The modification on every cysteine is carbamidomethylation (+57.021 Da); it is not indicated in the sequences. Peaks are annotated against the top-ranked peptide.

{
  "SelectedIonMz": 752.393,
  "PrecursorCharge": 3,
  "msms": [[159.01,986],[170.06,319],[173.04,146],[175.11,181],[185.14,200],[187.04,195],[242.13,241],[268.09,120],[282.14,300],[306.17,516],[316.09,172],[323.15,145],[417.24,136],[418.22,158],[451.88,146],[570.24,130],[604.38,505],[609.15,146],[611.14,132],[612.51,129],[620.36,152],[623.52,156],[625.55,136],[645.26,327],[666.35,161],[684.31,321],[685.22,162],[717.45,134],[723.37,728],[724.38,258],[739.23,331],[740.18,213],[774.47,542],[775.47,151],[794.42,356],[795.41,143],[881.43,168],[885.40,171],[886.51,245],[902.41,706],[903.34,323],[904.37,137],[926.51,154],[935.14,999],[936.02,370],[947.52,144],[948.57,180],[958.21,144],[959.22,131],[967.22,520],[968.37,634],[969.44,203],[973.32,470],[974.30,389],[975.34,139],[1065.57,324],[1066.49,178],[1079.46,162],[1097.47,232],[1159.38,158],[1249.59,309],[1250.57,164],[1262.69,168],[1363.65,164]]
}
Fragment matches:
159.01 imm. W
185.14 y1
282.14 y2
306.17 b2-NH3
323.15 b2
417.24 y10^3
418.22 y3
451.88 y7^2
604.38 y4
625.55 y10^2
645.26 y16^3
717.45 y5
774.47 y6
775.47 y6 M+1
885.40 y7-NH3
902.41 y7
903.34 y7 M+1
967.22 y16^2
1065.57 y8
1066.49 y8 M+1
1249.59 y10
1250.57 y10 M+1
1363.65 y11
Rank 1: WK[Label:13C(6)15N(2)]PPM[Oxidation]IDNPSYQGIWK[Label:13C(6)15N(2)]PR[Label:13C(6)15N(4)] - very strong, 99%
PTMs: a heavy SILAC label on K2, oxidation on M5, a heavy SILAC label on K16 and a heavy SILAC label on R18; Molecular formula: C86[13C]18H153N19[15N]8O26S; Intensity explained: 42%; Bonds covered: 11 of 17; From protein: Calnexin (CANX, P27824); Species: Homo sapiens; Measured neutral mass: 2254.157 Da; Order not shown by the fragments: W1-K2, P3-D7, P9-S10

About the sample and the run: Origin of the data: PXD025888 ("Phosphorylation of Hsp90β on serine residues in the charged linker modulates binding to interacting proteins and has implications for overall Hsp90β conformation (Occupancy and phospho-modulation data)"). The sample material stems from Homo sapiens. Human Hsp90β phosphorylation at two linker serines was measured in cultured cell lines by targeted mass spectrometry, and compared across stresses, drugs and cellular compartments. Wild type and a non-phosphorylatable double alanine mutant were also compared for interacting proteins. The peptides were measured on Orbitrap Fusion. Fragment m/z values are accurate only to about 0.5.